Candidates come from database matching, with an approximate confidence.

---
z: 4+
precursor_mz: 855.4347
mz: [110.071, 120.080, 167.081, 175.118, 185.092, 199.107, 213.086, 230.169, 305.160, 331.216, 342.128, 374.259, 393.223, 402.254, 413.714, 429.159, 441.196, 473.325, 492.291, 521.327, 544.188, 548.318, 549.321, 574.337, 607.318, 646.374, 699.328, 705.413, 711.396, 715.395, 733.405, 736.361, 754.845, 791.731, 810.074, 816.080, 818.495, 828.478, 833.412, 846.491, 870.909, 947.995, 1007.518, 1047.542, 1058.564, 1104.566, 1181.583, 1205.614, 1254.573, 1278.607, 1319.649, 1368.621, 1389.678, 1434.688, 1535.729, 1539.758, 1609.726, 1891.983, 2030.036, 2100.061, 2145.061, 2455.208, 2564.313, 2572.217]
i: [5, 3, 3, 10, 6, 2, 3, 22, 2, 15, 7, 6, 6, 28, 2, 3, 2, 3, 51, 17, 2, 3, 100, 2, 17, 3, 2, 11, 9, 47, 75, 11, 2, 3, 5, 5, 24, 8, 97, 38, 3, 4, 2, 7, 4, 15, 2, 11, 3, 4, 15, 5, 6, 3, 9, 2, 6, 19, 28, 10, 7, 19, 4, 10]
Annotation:
175.118 y1
393.223 y3
492.291 y4
607.318 y5
736.361 y6
833.412 y7
1047.542 y9
1104.566 y10
1205.614 y11
1319.649 y12
1434.688 y13
1535.729 y14
2030.036 y16
2145.061 y17
331.216 b1
402.254 b2
549.321 b3
646.374 b4
733.405 b5
846.491 b6
1058.564 b8
1389.678 b11
2100.061 b15
305.160 y2-NH3
1278.607 y21-NH3^2+
715.395 b5-H2O
828.478 b6-H2O
2455.208 b19-H2O
374.259 a2
521.327 a3
705.413 a5
818.495 a6
167.081 int PS-H2O
185.092 int PS
213.086 int PD
342.128 int PED
429.159 int PDTD
441.196 int PEDV
544.188 int PDTDD
574.337 int K[+229.1629]TD
711.396 int DHK[+229.1629]T
110.071 Imm-H
120.080 Imm-F
230.169 tag ion
Sequence: [+229.1629]-TAFPSLPDTDDHK[+229.1629]TDNTGTLPEDVAFR [0.99]
Chemical formula: C144[13C]8H234N36[15N]2O51; Theoretical neutral mass: 3417.7094 Da; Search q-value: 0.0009; Taxon: Homo sapiens

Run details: Species: Homo sapiens. Sample conditions: strain: hiPSC-derived retinal pigment epithelium (from IMR-90 fibroblast iPSCs); material: cells. The proteins had been digested by trypsin. Instrument: Q Exactive. Processing: isotope clusters collapsed and converted to charge 1; other peaks left as measured.